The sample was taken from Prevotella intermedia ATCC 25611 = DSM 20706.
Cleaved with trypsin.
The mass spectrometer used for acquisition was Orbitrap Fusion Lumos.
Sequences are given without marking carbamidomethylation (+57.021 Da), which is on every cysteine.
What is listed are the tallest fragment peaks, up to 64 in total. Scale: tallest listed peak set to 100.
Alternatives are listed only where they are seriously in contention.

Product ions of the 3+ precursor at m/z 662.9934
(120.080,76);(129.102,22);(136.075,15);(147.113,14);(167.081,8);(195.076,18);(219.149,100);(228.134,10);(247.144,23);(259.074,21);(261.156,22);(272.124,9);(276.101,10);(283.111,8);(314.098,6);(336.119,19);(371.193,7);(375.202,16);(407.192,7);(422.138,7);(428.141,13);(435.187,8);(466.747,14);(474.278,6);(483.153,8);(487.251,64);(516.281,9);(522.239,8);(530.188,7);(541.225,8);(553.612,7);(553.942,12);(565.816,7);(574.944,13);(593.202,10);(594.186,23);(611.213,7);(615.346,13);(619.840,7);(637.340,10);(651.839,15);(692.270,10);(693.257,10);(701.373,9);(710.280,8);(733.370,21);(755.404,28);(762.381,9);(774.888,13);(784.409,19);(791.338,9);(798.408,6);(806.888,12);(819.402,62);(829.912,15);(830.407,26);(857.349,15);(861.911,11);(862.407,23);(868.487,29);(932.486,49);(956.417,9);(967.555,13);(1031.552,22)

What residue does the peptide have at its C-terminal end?
The residue is lysine (K).

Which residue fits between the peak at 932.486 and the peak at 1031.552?
A residue mass of 99.068, that of valine (V), matches the observed gap of 99.066.

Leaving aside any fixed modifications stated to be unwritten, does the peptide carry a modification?
Yep: oxidation on M4 and oxidation on M12.

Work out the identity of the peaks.
147.113 [y1 +K], 261.156 [y2 +N], 487.251 [y4 +PE], 615.346 [y5 +K], 762.381 [y6 +M(ox)], 819.402 [y7 +G], 932.486 [y8 +L], 466.747 [y8^2], 1031.552 [y9 +V], 516.281 [y9^2], 565.816 [y10^2 +V], 651.839 [y12^2 +GD], 733.370 [y13^2 +Y], 806.888 [y14^2 +M(ox)], 247.144 [b2 +FV], 375.202 [b3 +Q], 522.239 [b4 +M(ox)], 857.349 [b7 +YGD], 956.417 [b8 +V], 129.102 [y1-18], 755.404 [y7-64], 868.487 [y8-64], 967.555 [y9-64], 619.840 [y12-64^2], 701.373 [y13-64^2], 774.888 [y14-64^2], 861.911 [y15-18^2], 862.407 [y15-17^2], 219.149 [a2], 228.134 [int(VQ)], 272.124 [int(GDV)], 276.101 [int(QM(ox))], 336.119 [int(YGD)], 371.193 [int(GDVV)], 435.187 [int(YGDV)], 483.153 [int(M(ox)YGD)], 120.080 [F immonium], 136.075 [Y immonium]

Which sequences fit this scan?
FVQM(ox)YGDVVLGM(ox)KPENK
How sure: very high, 99%

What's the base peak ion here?
m/z 219.149 is identified as a2, representing the first 2 residues (FV), charge 1+, minus CO.